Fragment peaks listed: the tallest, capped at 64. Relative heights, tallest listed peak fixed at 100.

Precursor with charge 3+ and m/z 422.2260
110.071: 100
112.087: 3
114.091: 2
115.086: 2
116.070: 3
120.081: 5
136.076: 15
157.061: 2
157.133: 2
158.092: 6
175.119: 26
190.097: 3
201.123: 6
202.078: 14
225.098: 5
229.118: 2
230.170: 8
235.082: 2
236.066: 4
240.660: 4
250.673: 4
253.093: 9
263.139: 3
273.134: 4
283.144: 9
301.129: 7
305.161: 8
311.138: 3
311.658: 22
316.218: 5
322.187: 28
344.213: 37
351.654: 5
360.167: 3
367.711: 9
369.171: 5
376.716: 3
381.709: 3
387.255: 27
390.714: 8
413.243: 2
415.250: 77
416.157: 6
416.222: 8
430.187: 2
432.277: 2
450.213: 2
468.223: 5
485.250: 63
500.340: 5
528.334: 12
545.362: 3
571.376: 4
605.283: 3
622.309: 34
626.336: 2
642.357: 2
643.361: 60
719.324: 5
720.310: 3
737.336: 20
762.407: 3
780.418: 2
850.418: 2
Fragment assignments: 175.119 (y1 +R), 322.187 (y2 +F), 485.250 (y3 +Y), 622.309 (y4 +H), 311.658 (y4++), 737.336 (y5 +D), 369.171 (y5++), 850.418 (y6 +I), 344.213 (b1 +[TMT6plex]-N), 415.250 (b2 +A), 528.334 (b3 +I), 643.361 (b4 +D), 780.418 (b5 +H), 390.714 (b5++), 158.092 (y1-NH3), 305.161 (y2-NH3), 468.223 (y3-NH3), 605.283 (y4-NH3), 719.324 (y5-H2O), 720.310 (y5-NH3), 360.167 (y5-H2O++), 626.336 (b4-NH3), 762.407 (b5-H2O), 381.709 (b5-H2O++), 316.218 (a1), 387.255 (a2), 500.340 (a3), 416.222 (precursor-H2O+++), 201.123 (int. ID-CO), 225.098 (int. DH-CO), 229.118 (int. ID), 253.093 (int. DH), 273.134 (int. HY-CO), 283.144 (int. YF-CO), 301.129 (int. HY), 311.138 (int. YF), 416.157 (int. DHY), 110.071 (imm H), 112.087 (imm R-NH3), 120.081 (imm F), 136.076 (imm Y), 230.170 (intact tag)
Top candidate: [TMT6plex]-NAIDHYFR
Confidence: confident
Mods: a TMT 6/10/11-plex tag on the N-terminus
Molecular formula: C55[13C]4H86N15[15N]O15
Precursor error: -0.1 ppm
Matched intensity: 89%
Observed mass: 1263.656 Da
Order not fixed by the main ion series: none

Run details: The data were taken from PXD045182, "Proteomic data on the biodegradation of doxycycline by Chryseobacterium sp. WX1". This one is from Chryseobacterium sp. P567. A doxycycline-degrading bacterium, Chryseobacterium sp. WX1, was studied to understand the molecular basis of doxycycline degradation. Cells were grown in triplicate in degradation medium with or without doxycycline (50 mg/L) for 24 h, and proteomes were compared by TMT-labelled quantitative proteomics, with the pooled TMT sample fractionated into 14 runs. Recorded for this sample: strain: WX1; material: cells; time: 24 h; medium: doxycycline degradation medium. Digestion of the proteins employed trypsin. Instrument: Orbitrap Exploris 480, HCD.